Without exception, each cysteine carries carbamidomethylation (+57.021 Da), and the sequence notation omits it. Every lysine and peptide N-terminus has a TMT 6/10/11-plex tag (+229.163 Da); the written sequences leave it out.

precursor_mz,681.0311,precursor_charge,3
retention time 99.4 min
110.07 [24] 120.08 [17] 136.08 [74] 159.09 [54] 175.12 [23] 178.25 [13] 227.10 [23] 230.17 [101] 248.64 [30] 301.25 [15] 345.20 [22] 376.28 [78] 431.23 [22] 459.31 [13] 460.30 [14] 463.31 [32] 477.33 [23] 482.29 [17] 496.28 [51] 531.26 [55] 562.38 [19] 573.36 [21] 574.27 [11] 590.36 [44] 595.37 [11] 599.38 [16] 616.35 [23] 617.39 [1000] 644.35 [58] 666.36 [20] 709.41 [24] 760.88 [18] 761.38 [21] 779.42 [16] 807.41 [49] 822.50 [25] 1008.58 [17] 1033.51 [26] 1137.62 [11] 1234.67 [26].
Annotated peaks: y1 at 175.12, y4 at 482.29, y5 at 595.37, y6 at 709.41, y7 at 822.50, y8 at 1008.58, y9 at 1137.62, y10 at 1234.67, b1 at 345.20, b3 at 531.26, b4 at 644.35, b5 at 807.41, b7 at 1033.51, y8-NH3²⁺ at 496.28, a4 at 616.35, a5 at 779.42, imm H at 110.07, imm Y at 136.08, imm W at 159.09, cleaved tag at 230.17
Best candidate: N(+0.98)GEIYPEWLNIHAVR
Posterior probability: 99%
PTMs: deamidation on N1; Molecular formula: C91[13C]4H142N23[15N]O26; Precursor error: +4.1 ppm; Matched intensity: 33%; Organism: Desulfitobacterium hafniense; Precursor neutral mass: 2040.071 Da; Residues the ladder does not order: G2-E3, H12-V14

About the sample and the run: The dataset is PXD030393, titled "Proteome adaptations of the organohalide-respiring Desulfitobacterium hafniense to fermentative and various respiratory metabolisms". Biological source: Desulfitobacterium hafniense DCB-2. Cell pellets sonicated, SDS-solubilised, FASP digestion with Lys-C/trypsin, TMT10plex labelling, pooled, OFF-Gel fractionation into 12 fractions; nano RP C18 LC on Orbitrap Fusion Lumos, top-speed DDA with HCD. The digesting enzyme was trypsin. Note that the data were acquired on Orbitrap Fusion Lumos with HCD fragmentation.